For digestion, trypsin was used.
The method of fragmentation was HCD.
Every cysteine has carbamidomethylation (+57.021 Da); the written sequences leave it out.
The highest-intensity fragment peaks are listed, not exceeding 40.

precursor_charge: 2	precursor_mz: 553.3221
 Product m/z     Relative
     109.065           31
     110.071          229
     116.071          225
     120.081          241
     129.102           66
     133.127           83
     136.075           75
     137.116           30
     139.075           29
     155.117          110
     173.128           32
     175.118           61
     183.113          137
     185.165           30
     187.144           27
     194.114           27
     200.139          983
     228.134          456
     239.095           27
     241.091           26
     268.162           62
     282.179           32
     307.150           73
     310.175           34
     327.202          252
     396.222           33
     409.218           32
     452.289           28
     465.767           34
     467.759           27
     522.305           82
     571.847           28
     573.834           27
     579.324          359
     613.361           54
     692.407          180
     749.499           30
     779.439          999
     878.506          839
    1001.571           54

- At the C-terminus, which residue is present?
  Arginine (R)

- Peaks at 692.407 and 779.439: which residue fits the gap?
  The difference is 87.032, which corresponds to serine (S), residue mass 87.032.

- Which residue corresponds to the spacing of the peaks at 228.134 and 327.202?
  Gap: 99.068 | Match: valine (V) | Residue mass: 99.068

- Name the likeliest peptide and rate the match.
    NLVSLGLSFR 99%

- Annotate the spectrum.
  immonium F at 120.08, y1 at 175.12, a2 at 200.14, b2 at 228.13, b3-NH3 at 310.18, b3 at 327.20, b4-H2O at 396.22, y3 at 409.22, y4 at 522.31, y5 at 579.32, y6 at 692.41, y7 at 779.44, y8 at 878.51

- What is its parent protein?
  Zinc finger protein 667 (ZNF667, Q5HYK9), residues 49 to 58.

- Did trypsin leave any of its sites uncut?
  Missed cleavages: none.

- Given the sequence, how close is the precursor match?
  Against the calculated m/z of 553.3218, the error is +0.5 ppm.

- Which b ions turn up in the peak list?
  b2 and b3.